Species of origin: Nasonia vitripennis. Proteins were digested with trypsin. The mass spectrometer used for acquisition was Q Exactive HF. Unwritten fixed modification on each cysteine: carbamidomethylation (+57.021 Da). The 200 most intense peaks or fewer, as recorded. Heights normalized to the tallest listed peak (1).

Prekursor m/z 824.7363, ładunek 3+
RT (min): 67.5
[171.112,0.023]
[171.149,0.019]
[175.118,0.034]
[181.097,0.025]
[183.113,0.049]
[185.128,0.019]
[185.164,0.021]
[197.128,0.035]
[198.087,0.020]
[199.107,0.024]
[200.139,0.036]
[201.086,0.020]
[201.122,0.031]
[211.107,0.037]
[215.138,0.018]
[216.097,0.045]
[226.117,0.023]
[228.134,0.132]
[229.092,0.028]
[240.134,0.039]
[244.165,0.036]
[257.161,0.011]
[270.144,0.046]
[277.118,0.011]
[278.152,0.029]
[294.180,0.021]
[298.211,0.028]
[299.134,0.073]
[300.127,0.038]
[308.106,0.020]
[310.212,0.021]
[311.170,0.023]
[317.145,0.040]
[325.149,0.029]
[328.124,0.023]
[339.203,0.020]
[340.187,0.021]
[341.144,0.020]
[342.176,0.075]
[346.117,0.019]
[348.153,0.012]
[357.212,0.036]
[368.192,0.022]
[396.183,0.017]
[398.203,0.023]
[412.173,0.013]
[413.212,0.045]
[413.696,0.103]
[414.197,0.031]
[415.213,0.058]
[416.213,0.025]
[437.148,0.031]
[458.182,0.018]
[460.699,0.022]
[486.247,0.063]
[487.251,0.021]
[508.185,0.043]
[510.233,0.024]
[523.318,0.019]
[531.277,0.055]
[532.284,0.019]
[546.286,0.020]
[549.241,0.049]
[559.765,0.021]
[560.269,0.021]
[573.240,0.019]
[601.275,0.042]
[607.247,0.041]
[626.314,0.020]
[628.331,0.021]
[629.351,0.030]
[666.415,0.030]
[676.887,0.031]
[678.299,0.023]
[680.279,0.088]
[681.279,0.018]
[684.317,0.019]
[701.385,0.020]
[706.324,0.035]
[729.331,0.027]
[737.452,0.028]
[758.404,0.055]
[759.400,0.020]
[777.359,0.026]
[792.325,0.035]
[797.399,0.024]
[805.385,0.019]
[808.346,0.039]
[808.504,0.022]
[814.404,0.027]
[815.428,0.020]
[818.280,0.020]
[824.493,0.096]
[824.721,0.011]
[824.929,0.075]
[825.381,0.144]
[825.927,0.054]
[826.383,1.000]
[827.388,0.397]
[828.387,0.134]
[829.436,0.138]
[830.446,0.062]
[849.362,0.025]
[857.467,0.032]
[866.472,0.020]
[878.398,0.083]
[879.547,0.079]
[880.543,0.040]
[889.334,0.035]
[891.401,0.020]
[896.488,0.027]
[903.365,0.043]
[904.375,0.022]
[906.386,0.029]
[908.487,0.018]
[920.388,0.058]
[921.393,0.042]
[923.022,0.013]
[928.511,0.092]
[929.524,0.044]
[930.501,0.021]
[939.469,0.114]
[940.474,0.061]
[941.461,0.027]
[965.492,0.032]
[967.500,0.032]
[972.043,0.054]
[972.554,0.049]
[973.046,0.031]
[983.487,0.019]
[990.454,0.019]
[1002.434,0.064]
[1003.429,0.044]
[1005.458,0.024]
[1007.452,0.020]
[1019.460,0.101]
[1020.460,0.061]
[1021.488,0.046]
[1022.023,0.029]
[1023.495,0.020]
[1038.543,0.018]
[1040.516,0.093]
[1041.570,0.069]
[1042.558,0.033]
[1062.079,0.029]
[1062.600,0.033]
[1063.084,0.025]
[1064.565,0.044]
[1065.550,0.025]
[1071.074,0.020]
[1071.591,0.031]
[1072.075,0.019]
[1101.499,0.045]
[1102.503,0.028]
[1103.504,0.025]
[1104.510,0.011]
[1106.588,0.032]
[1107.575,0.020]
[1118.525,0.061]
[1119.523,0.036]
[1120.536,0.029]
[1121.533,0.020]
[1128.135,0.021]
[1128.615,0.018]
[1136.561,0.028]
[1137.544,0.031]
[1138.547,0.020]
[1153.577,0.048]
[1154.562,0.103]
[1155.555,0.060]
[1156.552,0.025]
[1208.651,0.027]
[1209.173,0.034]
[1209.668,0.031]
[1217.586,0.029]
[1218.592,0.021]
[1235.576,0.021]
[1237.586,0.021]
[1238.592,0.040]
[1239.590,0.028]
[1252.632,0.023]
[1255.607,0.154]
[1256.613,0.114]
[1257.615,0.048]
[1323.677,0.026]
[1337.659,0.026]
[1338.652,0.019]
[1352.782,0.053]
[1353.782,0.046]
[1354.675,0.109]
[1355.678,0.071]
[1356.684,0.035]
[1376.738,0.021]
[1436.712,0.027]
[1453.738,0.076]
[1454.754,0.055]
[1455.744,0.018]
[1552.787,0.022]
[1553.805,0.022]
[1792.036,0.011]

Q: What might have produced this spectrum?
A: INNACFEAVVVTNTIPQDAHMK, 99%

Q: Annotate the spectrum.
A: 826.383: y_7, 827.388: y_7 isotope, 1255.607: y_11, 828.387: y_7 2nd isotope, 228.134: b_2, 1256.613: y_11 isotope, 939.469: y_8, 1354.675: y_12, 413.696: y_7^2, 1154.562: y_10, 1019.460: b_9, 1040.516: y_9, 680.279: int. PQDAHM, 1453.738: y_13, 342.176: b_3, 299.134: int. TNT-H2O, 1355.678: y_12 isotope, 1002.434: b_9-NH3, 486.247: y_4, 940.474: y_8 isotope, 1118.525: b_10, 1020.460: b_9 isotope, 1155.555: y_10 isotope, 415.213: y_3, 920.388: b_8, 549.241: int. PQDAH, 183.113: int. VT-H2O, 1257.615: y_11 2nd isotope, 1021.488: y_18-H2O^2, 413.212: b_4, 1101.499: b_10-NH3, 216.097: int. TN, 1003.429: b_9-NH3 isotope, 903.365: b_8-NH3, 508.185: int. ACFE, 921.393: b_8 isotope, 601.275: y_5, 1238.592: y_11-NH3, 317.145: int. TNT, 300.127: int. NNA, 211.107: b_2-NH3, 200.139: a_2, 1119.523: b_10 isotope, 197.128: int. TI-H2O, 1356.684: y_12 2nd isotope, 437.148: int. CFE, 201.122: int. VT, 414.197: y_7^2 isotope, 1137.544: y_10-NH3, 325.149: b_3-NH3, 1217.586: b_11, 1120.536: b_10 2nd isotope, 278.152: y_2, 1102.503: b_10-NH3 isotope, 1239.590: y_11-NH3 isotope, 1136.561: y_10-H2O, 229.092: int. NN, 298.211: int. VVV, 1436.712: y_13-NH3, 729.331: y_6, 1337.659: y_12-NH3, 849.362: b_7, 1103.504: b_10-NH3 2nd isotope, 1156.552: y_10 2nd isotope, 416.213: int. VTNT, 171.112: int. AV, 226.117: int. PQ, 904.375: b_8-NH3 isotope, 1237.586: y_11-H2O, 487.251: y_4 isotope, 1218.592: b_11 isotope, 198.087: int. TN-H2O, 1121.533: b_10 3rd isotope, 201.086: int. EA, 341.144: int. PQD, 1023.495: y_9-NH3, 1138.547: y_10-NH3 isotope, 308.106: int. CF, 339.203: int. IPQ, 1338.652: y_12-NH3 isotope, 346.117: int. NAC, 573.240: b_5, 681.279: int. PQDAHM isotope, 215.138: int. TI, 396.183: b_4-NH3, 348.153: int. FEA, 277.118: int. FE, 1104.510: b_10-NH3 3rd isotope

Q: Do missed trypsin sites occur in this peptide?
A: No missed sites.